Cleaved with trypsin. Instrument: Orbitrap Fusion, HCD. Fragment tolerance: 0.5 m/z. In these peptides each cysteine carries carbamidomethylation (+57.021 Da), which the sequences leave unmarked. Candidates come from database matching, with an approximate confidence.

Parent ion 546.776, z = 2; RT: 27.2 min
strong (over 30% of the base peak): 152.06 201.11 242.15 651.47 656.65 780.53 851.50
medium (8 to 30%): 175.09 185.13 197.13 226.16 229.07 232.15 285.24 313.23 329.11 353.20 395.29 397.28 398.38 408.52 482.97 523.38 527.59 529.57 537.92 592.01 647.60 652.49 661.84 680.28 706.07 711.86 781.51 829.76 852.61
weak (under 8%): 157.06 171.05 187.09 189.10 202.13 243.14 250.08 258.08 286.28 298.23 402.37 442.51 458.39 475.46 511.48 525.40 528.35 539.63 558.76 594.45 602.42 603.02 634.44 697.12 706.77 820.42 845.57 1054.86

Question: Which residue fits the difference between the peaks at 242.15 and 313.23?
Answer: The match is alanine (A): gap 71.08, residue mass 71.04.

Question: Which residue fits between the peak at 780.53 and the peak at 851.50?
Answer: For a gap of 70.97, the match is alanine (A), with residue mass 71.04.

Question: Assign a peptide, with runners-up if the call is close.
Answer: GALAEGAQYGR 0.99

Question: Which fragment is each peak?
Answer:
ion	m/z
y1	175.09
y2	232.15
b3	242.15
a4	285.24
b4	313.23
y3	395.29
b5	442.51
y9++	482.97
y4	523.38
parent-H2O++	537.92
y5	594.45
y6-NH3	634.44
y6	651.47
y6 isotope	652.49
b8-H2O	680.28
y7	780.53
y7 isotope	781.51
y8	851.50
y8 isotope	852.61